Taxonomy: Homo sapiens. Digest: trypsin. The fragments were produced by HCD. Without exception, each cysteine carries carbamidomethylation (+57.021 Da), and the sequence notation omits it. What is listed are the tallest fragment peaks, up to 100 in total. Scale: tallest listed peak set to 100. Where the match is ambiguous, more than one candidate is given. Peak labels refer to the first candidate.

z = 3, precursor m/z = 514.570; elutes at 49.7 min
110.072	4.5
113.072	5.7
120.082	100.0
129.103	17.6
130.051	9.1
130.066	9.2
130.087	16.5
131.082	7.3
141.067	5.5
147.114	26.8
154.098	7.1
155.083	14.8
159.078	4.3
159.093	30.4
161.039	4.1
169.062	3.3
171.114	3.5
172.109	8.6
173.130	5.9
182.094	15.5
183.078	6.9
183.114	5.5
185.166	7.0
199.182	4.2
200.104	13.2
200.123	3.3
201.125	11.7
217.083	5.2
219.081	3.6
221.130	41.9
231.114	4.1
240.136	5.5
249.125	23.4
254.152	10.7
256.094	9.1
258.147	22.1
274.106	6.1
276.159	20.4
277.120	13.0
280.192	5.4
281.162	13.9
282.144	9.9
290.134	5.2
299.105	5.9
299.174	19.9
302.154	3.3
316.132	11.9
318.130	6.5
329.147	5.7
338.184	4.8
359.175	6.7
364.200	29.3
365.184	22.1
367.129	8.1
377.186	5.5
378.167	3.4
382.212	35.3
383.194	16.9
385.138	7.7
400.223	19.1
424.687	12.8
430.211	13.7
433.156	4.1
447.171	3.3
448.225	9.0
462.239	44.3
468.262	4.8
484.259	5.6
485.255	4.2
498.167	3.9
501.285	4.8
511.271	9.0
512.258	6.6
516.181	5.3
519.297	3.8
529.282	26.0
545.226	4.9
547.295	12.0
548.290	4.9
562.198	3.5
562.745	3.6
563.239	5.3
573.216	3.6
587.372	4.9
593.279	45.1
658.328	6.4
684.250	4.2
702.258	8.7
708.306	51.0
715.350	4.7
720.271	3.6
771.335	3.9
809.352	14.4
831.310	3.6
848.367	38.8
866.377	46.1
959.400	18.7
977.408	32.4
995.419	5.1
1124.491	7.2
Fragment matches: 147.114 y1 +K | 276.159 y2 +E | 462.239 y3 +W | 593.279 y4 +M | 708.306 y5 +D | 809.352 y6 +T | 866.377 y7 +G | 995.419 y8 +E | 200.104 b2 +QA | 299.174 b3 +V | 400.223 b4 +T | 547.295 b5 +F | 129.103 y1-H2O | 130.087 y1-NH3 | 258.147 y2-H2O | 848.367 y7-H2O | 424.687 y7-H2O^2 | 977.408 y8-H2O | 1124.491 y9-H2O | 562.745 y9-H2O^2 | 563.239 y9-NH3^2 | 182.094 b2-H2O | 183.078 b2-NH3 | 281.162 b3-H2O | 282.144 b3-NH3 | 382.212 b4-H2O | 383.194 b4-NH3 | 529.282 b5-H2O | 658.328 b6-H2O | 715.350 b7-H2O | 172.109 a2 | 519.297 a5 | 131.082 int. GT-CO | 141.067 int. GT-H2O | 159.078 int. GT | 171.114 int. AV | 173.130 int. VT-CO | 183.114 int. VT-H2O | 201.125 int. VT | 217.083 int. TD | 221.130 int. TF-CO | 231.114 int. TF-H2O | 249.125 int. TF | 256.094 int. GTD-H2O | 274.106 int. GTD | 277.120 int. FE | 290.134 int. MW-CO | 316.132 int. WE | 318.130 int. MW | 378.167 int. TFE | 433.156 int. DMW | 447.171 int. MWE | 562.198 int. DMWE | 120.082 immonium F | 159.093 immonium W
Suggested sequence: QAVTFEGTDMWEK
How sure: 0.90
PTMs: none; Molecular formula: C68H100N16O23S; Calculated monoisotopic mass: 1540.6868 Da; Bonds covered: 11 of 12; Protein: Breast cancer anti-estrogen resistance protein 3 (BCAR3, O75815); Residues: 720-732; Taxon: Homo sapiens; Precursor neutral mass: 1540.688 Da; Residues whose order the peaks leave open: Q1-A2